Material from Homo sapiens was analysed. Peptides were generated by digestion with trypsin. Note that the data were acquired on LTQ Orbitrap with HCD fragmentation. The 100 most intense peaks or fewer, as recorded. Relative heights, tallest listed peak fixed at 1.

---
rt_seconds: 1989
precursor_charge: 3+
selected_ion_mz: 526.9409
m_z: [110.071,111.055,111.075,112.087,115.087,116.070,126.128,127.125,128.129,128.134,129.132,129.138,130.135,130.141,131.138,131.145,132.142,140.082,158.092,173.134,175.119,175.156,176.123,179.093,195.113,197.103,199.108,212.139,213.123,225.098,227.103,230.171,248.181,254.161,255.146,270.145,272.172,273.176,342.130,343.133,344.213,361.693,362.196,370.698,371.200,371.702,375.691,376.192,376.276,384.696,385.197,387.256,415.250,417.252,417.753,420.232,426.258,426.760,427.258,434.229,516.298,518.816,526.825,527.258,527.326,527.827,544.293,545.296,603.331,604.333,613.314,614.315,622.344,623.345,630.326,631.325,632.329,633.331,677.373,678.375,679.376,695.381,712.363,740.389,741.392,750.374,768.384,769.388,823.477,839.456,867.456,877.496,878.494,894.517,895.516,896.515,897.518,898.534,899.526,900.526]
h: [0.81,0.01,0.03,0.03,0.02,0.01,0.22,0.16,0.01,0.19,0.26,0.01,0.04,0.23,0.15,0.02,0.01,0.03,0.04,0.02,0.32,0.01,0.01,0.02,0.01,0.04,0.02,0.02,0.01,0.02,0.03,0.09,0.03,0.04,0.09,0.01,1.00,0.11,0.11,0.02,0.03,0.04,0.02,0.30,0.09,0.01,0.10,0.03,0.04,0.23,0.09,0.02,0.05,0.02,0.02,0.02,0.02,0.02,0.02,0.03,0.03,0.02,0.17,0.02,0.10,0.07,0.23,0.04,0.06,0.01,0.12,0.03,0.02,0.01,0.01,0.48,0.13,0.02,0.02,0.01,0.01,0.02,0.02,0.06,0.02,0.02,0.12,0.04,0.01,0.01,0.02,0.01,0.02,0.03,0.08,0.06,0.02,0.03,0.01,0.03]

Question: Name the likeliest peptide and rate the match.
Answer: [TMT6plex]-NAESHVVPEDPR
Est. probability: 0.99

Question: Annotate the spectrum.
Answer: 175.119 -> y1, 272.172 -> y2, 712.363 -> y6, 344.213 -> b1, 415.250 -> b2, 544.293 -> b3, 631.325 -> b4, 768.384 -> b5, 384.696 -> b5 2+, 867.456 -> b6, 434.229 -> b6 2+, 158.092 -> y1-NH3, 254.161 -> y2-H2O, 255.146 -> y2-NH3, 613.314 -> b4-H2O, 750.374 -> b5-H2O, 375.691 -> b5-H2O 2+, 387.256 -> a2, 516.298 -> a3, 603.331 -> a4, 740.389 -> a5, 839.456 -> a6, 197.103 -> internal SH-CO, 199.108 -> internal PE-CO, 225.098 -> internal SH, 227.103 -> internal PE, 342.130 -> internal PED, 110.071 -> immonium H, 112.087 -> immonium R-NH3, 230.171 -> cleaved tag, 126.128 -> reporter, 127.125 -> reporter, 128.129 -> reporter, 128.134 -> reporter, 129.132 -> reporter, 129.138 -> reporter, 130.135 -> reporter, 130.141 -> reporter, 131.138 -> reporter, 131.145 -> reporter, 111.075 -> immonium H M+1, 132.142 -> reporter M+1, 176.123 -> y1 M+1, 273.176 -> y2 M+1, 343.133 -> internal PED M+1, 376.192 -> b5-H2O 2+ M+1, 385.197 -> b5 2+ M+1, 545.296 -> b3 M+1, 604.333 -> a4 M+1, 614.315 -> b4-H2O M+1, 632.329 -> b4 M+1, 633.331 -> b4 M+2, 741.392 -> a5 M+1, 769.388 -> b5 M+1

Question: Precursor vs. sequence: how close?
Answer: The error is +0.5 ppm, given a calculated m/z of 526.9406.